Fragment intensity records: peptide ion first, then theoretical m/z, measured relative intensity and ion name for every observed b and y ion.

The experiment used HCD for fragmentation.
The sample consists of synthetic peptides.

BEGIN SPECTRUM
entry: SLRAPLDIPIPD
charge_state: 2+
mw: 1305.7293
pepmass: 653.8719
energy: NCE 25
idx	mass	Relative intensity	Annotation
1	201.12	3	b2
2	231.10	1000	y2
3	344.18	5	y3
4	357.22	4	b3
5	377.22	5	b7^2
6	428.26	4	b4
7	433.76	39	b8^2
8	441.23	84	y4
9	482.28	224	b9^2
10	538.83	35	b10^2
11	554.32	4	y5
12	587.35	13	b11^2
13	638.40	6	b6
14	753.43	89	b7
15	866.51	312	b8
16	963.56	12	b9
17	1076.65	867	b10
END SPECTRUM

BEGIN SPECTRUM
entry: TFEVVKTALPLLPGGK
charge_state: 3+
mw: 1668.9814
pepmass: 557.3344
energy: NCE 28
idx	mass	Relative intensity	Annotation
1	131.08	14	y3^2
2	147.11	77	y1
3	249.12	319	b2
4	261.16	98	y3
5	341.22	1000	y7^2
6	358.21	632	y4
7	378.17	133	b3
8	397.76	33	y8^2
9	438.74	30	b8^2
10	471.29	183	y5
11	477.23	104	b4
12	543.81	30	b10^2
13	547.85	80	y11^2
14	576.30	91	b5
15	584.38	149	y6
16	597.38	51	y12^2
17	646.92	103	y13^2
18	681.43	974	y7
19	711.44	762	y14^2
20	784.97	38	y15^2
21	794.51	52	y8
22	805.45	38	b7
23	865.55	40	y9
24	876.48	185	b8
25	966.60	64	y10
26	989.57	168	b9
END SPECTRUM

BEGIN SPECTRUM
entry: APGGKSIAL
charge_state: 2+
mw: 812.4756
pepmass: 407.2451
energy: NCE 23
idx	mass	Relative intensity	Annotation
1	132.10	81	y1
2	169.10	71	b2
3	203.14	52	y2
4	226.12	7	b3
5	283.14	2	b4
6	306.18	21	b7^2
7	316.22	1	y3
8	341.70	38	b8^2
9	371.73	1000	y8^2
10	403.26	1	y4
11	411.24	7	b5
12	498.27	5	b6
13	531.35	3	y5
14	588.37	13	y6
15	611.35	62	b7
16	645.39	223	y7
17	682.39	102	b8
18	742.45	43	y8
END SPECTRUM

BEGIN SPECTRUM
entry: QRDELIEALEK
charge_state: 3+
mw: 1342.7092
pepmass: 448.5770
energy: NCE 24
idx	mass	Relative intensity	Annotation
1	147.11	77	y1
2	265.12	66	b4^2
3	276.16	123	y2
4	285.17	10	b2
5	295.16	7	y5^2
6	321.66	87	b5^2
7	351.71	89	y6^2
8	378.21	24	b6^2
9	389.24	108	y3
10	400.19	17	b3
11	442.73	25	b7^2
12	460.28	303	y4
13	529.24	467	b4
14	530.28	49	y9^2
15	589.32	877	y5
16	608.33	9	y10^2
17	642.32	1000	b5
18	702.40	321	y6
19	755.40	129	b6
20	815.49	11	y7
21	884.45	16	b7
END SPECTRUM

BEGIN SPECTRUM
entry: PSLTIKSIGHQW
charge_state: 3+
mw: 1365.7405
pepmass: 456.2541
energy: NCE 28
idx	mass	Relative intensity	Annotation
1	185.09	504	b2
2	205.10	314	y1
3	298.18	245	b3
4	320.66	40	y5^2
5	320.71	38	b6^2
6	333.16	362	y2
7	364.18	56	y6^2
8	364.22	143	b7^2
9	399.22	636	b4
10	420.76	30	b8^2
11	428.23	193	y7^2
12	470.21	117	y3
13	484.77	68	y8^2
14	512.31	180	b5
15	517.80	464	b10^2
16	527.24	503	y4
17	535.29	224	y9^2
18	581.83	245	b11^2
19	591.84	354	y10^2
20	635.35	1000	y11^2
21	640.32	218	y5
22	727.35	672	y6
23	840.52	7	b8
24	855.45	164	y7
25	897.54	28	b9
26	968.53	39	y8
27	1034.60	36	b10
28	1069.58	46	y9
END SPECTRUM

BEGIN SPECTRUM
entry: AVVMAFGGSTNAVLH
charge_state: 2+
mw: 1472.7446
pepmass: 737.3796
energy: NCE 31
idx	mass	Relative intensity	Annotation
1	156.08	310	y1
2	171.11	649	b2
3	269.16	303	y2
4	270.18	1000	b3
5	368.23	136	y3
6	401.22	254	b4
7	439.27	117	y4
8	472.26	222	b5
9	501.75	87	y10^2
10	537.27	29	y11^2
11	553.31	69	y5
12	602.79	25	y12^2
13	619.33	43	b6
14	652.33	15	y13^2
15	654.36	98	y6
16	676.35	17	b7
17	741.39	98	y7
18	798.41	249	y8
19	820.40	11	b9
20	855.43	830	y9
21	1002.50	665	y10
22	1073.54	459	y11
23	1204.58	242	y12
24	1205.60	134	b13
25	1303.65	60	y13
END SPECTRUM

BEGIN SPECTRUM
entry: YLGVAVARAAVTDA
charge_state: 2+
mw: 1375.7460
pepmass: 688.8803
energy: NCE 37
idx	mass	Relative intensity	Annotation
1	205.08	213	y2
2	277.15	654	b2
3	306.13	76	y3
4	334.18	669	b3
5	504.28	31	b5
6	703.37	85	y7
7	774.41	250	y8
8	873.48	416	y9
9	944.52	908	y10
10	972.56	162	b10
11	1071.63	92	b11
12	1100.61	1000	y12
13	1213.69	91	y13
END SPECTRUM

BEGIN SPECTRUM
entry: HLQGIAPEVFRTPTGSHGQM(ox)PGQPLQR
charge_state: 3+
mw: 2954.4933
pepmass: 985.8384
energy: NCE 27
idx	mass	Relative intensity	Annotation
1	175.12	63	y1
2	251.15	1000	b2
3	379.21	131	b3
4	436.23	95	b4
5	513.31	47	y4
6	549.31	199	b5
7	620.35	210	b6
8	795.45	110	y7
9	803.89	24	y15^2
10	846.45	27	b8
11	914.98	35	b17^2
12	932.47	25	y17^2
13	945.52	17	b9
14	1007.52	20	b19^2
15	1055.53	25	y19^2
16	1081.03	36	b20^2
17	1127.56	48	y10
18	1168.58	306	y21^2
19	1204.10	269	y22^2
20	1222.10	18	b23^2
21	1260.64	44	y23^2
22	1289.15	309	y24^2
23	1353.18	492	y25^2
24	1409.72	67	y26^2
END SPECTRUM